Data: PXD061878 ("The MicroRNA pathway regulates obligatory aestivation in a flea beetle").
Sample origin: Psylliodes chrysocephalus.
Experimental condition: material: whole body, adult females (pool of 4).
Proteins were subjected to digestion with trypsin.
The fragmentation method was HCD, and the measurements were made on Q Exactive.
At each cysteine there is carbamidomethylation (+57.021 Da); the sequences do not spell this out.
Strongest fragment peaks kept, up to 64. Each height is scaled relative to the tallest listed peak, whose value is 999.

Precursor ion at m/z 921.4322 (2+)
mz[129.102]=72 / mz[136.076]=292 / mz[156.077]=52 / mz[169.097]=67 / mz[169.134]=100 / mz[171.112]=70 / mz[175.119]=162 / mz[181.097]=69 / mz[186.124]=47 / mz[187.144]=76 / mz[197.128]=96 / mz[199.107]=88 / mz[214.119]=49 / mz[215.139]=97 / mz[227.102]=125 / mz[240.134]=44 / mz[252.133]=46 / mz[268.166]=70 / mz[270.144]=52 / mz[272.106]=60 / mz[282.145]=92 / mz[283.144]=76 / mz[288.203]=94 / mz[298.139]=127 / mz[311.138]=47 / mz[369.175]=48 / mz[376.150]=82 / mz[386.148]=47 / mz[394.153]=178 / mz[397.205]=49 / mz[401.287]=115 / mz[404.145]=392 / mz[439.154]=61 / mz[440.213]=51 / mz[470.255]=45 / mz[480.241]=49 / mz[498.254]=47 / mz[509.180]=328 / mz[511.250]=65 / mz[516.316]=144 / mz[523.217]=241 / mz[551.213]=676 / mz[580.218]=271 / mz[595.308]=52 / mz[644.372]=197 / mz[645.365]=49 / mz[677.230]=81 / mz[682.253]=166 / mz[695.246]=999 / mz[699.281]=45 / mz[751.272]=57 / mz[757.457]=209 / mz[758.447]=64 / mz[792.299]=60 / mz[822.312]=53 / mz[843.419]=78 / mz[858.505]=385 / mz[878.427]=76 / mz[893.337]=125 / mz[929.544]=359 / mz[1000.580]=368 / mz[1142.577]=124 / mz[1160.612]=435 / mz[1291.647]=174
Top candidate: (pyro)-QEYFMCAATLQDIIR
Confidence in the match: 99%
Modifications: cyclisation to pyroglutamate on the N-terminus; Molecular formula: C81H124N20O25S2; Precursor error: +0.6 ppm; Explained intensity: 53%; Backbone bonds with an ion: 12 of 14; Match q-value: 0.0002; Protein match: Alpha-1,4 glucan phosphorylase (PSYICH_LOCUS817, A0A9P0CIF6); Location: 296-310; Measured neutral mass: 1840.850 Da; Stretches of unproven order: Q1-Y3
Marked peaks:
mz[129.102]=72 = unknown / mz[136.076]=292 = immonium Y / mz[156.077]=52 = unknown / mz[169.097]=67 = unknown / mz[169.134]=100 = unknown / mz[171.112]=70 = unknown / mz[175.119]=162 = y1 / mz[181.097]=69 = unknown / mz[186.124]=47 = unknown / mz[187.144]=76 = TL-CO internal / mz[197.128]=96 = TL-H2O internal / mz[199.107]=88 = unknown / mz[214.119]=49 = unknown / mz[215.139]=97 = TL internal / mz[227.102]=125 = unknown / mz[240.134]=44 = unknown / mz[252.133]=46 = unknown / mz[268.166]=70 = unknown / mz[270.144]=52 = unknown / mz[272.106]=60 = unknown / mz[282.145]=92 = unknown / mz[283.144]=76 = YF-CO internal / mz[288.203]=94 = y2 / mz[298.139]=127 = unknown / mz[311.138]=47 = YF internal / mz[369.175]=48 = unknown / mz[376.150]=82 = a3 / mz[386.148]=47 = unknown / mz[394.153]=178 = unknown / mz[397.205]=49 = unknown / mz[401.287]=115 = y3 / mz[404.145]=392 = b3 / mz[439.154]=61 = unknown / mz[440.213]=51 = unknown / mz[470.255]=45 = unknown / mz[480.241]=49 = unknown / mz[498.254]=47 = unknown / mz[509.180]=328 = unknown / mz[511.250]=65 = unknown / mz[516.316]=144 = y4 / mz[523.217]=241 = a4 / mz[551.213]=676 = b4 / mz[580.218]=271 = unknown / mz[595.308]=52 = unknown / mz[644.372]=197 = y5 / mz[645.365]=49 = unknown / mz[677.230]=81 = unknown / mz[682.253]=166 = b5 / mz[695.246]=999 = unknown / mz[699.281]=45 = unknown / mz[751.272]=57 = unknown / mz[757.457]=209 = y6 / mz[758.447]=64 = unknown / mz[792.299]=60 = unknown / mz[822.312]=53 = unknown / mz[843.419]=78 = unknown / mz[858.505]=385 = y7 / mz[878.427]=76 = unknown / mz[893.337]=125 = unknown / mz[929.544]=359 = y8 / mz[1000.580]=368 = y9 / mz[1142.577]=124 = unknown / mz[1160.612]=435 = y10 / mz[1291.647]=174 = y11